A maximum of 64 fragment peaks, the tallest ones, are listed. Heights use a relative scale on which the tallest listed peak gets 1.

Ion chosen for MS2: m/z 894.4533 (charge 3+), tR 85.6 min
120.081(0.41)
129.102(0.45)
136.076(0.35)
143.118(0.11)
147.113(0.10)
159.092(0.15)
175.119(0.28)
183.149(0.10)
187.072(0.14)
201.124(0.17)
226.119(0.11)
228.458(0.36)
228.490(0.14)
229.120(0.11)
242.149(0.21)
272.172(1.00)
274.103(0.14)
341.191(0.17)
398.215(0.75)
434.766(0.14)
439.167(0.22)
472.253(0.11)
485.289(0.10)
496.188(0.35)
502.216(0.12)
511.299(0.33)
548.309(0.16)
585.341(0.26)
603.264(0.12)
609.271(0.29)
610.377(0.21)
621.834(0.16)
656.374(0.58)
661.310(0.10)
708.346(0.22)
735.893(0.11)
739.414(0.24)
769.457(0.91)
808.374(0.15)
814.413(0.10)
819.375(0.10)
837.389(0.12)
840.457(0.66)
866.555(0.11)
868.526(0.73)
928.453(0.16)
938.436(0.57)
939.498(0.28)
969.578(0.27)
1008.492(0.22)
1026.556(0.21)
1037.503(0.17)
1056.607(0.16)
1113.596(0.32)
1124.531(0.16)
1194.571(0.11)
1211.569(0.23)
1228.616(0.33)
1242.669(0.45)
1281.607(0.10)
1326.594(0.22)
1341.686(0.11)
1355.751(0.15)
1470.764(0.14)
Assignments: 175.119 -> y1+, 272.172 -> y2+, 439.167 -> y3+, 496.188 -> y4+, 609.271 -> y5+, 708.346 -> y6+, 837.389 -> y7+, 938.436 -> y8+, 1037.503 -> y9+, 1124.531 -> y10+, 1211.569 -> y11+, 1326.594 -> y12+, 472.253 -> b6+, 585.341 -> b7+, 656.374 -> b8+, 769.457 -> b9+, 868.526 -> b10+, 434.766 -> b10++, 969.578 -> b11+, 485.289 -> b11++, 1056.607 -> b12+, 1242.669 -> b14+, 621.834 -> b14++, 1355.751 -> b15+, 1470.764 -> b16+, 735.893 -> b16++, 341.191 -> y3-H3PO4+, 398.215 -> y4-H3PO4+, 511.299 -> y5-H3PO4+, 739.414 -> y7-H3PO4+, 819.375 -> y7-H2O+, 840.457 -> y8-H3PO4+, 1026.556 -> y10-H3PO4+, 1113.596 -> y11-H3PO4+, 1228.616 -> y12-H3PO4+, 1341.686 -> y13-H3PO4+, 226.119 -> b3-NH3+, 548.309 -> b13-H2O++, 814.413 -> b18-NH3++, 187.072 -> int. GE, 201.124 -> int. VT, 229.120 -> int. LD, 274.103 -> int. SGE
Peptide: KGGGTALAIVTSGELDSSVTEVLGS(+79.97)PR
Chance of being right: 99%
PTMs: phosphorylation on S25
Precursor mass error: +2.2 ppm
Matched intensity: 75%
Cleavages seen: 20 of 26
Measured neutral mass: 2680.338 Da

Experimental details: The sample under study is from Homo sapiens. Experimental condition: strain: HEK-293T; material: nuclear extract; extract: mNeonGreen-Trap immunoprecipitation. Enzyme used for proteolysis: trypsin. MS/MS on Orbitrap Exploris 480, fragmentation by HCD.